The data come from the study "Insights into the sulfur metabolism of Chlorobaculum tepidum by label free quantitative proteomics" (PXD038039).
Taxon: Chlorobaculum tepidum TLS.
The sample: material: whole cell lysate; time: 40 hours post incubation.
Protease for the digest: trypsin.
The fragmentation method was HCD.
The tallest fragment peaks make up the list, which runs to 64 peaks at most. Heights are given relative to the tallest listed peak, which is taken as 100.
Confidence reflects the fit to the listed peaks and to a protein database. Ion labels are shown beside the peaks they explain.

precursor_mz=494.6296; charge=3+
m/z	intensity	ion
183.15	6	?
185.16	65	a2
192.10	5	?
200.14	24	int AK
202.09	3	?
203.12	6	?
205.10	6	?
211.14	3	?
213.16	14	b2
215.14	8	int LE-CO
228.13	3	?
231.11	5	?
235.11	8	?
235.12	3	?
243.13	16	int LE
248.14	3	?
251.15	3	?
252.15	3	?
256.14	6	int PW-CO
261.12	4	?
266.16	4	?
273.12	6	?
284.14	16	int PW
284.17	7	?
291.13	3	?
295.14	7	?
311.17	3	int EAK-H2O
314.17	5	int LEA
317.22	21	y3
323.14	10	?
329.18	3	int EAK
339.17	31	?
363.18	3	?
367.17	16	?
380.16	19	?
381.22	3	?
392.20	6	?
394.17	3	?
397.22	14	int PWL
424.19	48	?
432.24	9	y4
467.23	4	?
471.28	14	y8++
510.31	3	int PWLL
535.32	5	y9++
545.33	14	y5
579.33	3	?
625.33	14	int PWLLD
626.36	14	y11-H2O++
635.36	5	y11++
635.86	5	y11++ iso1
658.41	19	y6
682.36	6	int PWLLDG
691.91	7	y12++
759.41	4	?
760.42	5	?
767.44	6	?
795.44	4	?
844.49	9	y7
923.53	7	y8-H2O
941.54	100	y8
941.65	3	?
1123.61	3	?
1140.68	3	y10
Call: VLEAKPWLLDGIK
Posterior probability: 99%
Modified residues: none
Monoisotopic mass: 1480.8654 Da
Mass error: +1.1 ppm
Intensity explained: 62%
Bonds covered: 10 of 12
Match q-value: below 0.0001
Organism: Chlorobaculum tepidum